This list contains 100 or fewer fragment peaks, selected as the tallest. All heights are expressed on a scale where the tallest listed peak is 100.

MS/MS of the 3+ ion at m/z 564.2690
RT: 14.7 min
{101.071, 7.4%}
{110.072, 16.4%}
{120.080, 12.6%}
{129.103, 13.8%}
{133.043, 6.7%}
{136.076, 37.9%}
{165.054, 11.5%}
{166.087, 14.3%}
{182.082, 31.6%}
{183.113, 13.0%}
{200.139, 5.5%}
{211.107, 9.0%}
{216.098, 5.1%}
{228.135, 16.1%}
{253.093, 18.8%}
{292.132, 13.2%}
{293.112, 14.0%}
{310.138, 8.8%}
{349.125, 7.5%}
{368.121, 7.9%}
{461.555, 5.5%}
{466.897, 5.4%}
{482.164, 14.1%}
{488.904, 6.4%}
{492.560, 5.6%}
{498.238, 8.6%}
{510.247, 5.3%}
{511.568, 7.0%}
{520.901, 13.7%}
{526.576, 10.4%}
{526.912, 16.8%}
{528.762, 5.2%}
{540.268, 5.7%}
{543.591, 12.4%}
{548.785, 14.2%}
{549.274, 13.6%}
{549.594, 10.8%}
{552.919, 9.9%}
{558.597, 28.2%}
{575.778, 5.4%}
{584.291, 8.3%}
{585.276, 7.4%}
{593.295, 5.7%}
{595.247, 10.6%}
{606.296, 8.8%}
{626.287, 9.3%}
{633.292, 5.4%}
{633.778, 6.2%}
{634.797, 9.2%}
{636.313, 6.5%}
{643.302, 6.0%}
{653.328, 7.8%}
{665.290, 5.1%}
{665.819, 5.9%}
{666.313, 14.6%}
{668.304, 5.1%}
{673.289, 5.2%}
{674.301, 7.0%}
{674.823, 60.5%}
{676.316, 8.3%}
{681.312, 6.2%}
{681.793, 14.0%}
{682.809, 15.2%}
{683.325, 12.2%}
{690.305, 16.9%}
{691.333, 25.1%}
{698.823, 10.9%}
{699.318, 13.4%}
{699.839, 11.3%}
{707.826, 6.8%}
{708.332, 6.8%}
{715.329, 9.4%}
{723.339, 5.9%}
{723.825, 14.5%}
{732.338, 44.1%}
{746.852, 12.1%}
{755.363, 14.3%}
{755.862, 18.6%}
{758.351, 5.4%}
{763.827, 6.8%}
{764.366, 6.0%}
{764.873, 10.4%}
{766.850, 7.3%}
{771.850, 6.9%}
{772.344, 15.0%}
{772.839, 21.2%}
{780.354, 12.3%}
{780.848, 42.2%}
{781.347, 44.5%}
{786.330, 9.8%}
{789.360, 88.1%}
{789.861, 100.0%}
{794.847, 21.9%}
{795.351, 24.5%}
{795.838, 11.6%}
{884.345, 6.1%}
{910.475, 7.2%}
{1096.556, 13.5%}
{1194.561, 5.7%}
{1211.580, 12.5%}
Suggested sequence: INDHDWTRKSQQY, confident
PTMs: none | Monoisotopic mass: 1689.7859 Da | Mass error: -0.4 ppm | Explained intensity: 60% | Backbone bonds with an ion: 9 of 12 | Taxon: Homo sapiens | Order not shown by the fragments: T7-R8, K9-Q11
Peak assignments:
Q immonium 101.07
H immonium 110.07
Y immonium 136.08
y1 182.08
a2 200.14
b2-NH3 211.11
int SQ 216.10
b2 228.14
int DH 253.09
y2-H2O 292.13
y2-NH3 293.11
y2 310.14
int DHD 368.12
int NDHD 482.16
y12^3+ 526.58
y12^3+ iso1 526.91
y8-NH3^2+ 540.27
y8^2+ 548.79
precursor-NH3^3+ 558.60
b5 595.25
y9^2+ 606.30
y5 653.33
y10-H2O^2+ 665.82
y10-NH3^2+ 666.31
y10^2+ 674.82
b11^2+ 691.33
y11-H2O^2+ 723.34
y11-NH3^2+ 723.83
y11^2+ 732.34
b12-NH3^2+ 746.85
b12^2+ 755.36
b12^2+ iso1 755.86
y12-H2O^2+ 780.35
y12-NH3^2+ 780.85
y12-NH3^2+ iso1 781.35
y12^2+ 789.36
y12^2+ iso1 789.86
y7 910.48
y8 1096.56
y9-NH3 1194.56
y9 1211.58

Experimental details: Biological source: Homo sapiens. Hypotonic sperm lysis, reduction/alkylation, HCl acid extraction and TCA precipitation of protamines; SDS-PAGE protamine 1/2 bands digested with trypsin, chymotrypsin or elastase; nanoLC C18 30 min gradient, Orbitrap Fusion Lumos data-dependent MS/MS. Sample conditions: material: sperm; extract: acid-extracted protamines, gel bands of protamine 1 and 2. Protease for the digest: chymotrypsin. Instrument | Orbitrap Fusion Lumos.